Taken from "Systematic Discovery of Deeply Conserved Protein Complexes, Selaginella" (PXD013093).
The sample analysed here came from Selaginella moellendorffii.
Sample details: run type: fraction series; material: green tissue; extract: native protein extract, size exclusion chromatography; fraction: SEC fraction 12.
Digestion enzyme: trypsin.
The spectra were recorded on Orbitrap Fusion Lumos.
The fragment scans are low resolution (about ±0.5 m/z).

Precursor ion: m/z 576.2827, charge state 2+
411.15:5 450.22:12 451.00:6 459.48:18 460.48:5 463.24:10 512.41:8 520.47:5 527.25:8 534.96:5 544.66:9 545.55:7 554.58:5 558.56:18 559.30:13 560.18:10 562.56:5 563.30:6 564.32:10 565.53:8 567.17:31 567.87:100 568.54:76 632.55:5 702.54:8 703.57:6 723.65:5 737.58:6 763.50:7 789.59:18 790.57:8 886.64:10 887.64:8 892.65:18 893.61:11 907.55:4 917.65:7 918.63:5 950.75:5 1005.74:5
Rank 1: SFQSPSEEIK
Certainty: 0.99
Competing matches: none
Molecular formula: C50H78N12O19 | Monoisotopic mass: 1150.5506 Da | Precursor mass error: +0.2 ppm | Bonds covered: 6 of 9 | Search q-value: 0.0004 | Source protein: Cullin-associated NEDD8-dissociated protein 1 (SELMODRAFT_142797, D8QSE9) | Position in protein: 858-867 | Protein's organism: Selaginella moellendorffii | Order not shown by the fragments: S1-F2, P5-E7
Labelled peaks:
b4	450.22
y8²⁺	459.48
precursor-H2O²⁺	567.17
y6	702.54
b7	763.50
y7	789.59
y7 13C	790.57
b8	892.65
b8 13C	893.61
y8	917.65
y8 13C	918.63
b9	1005.74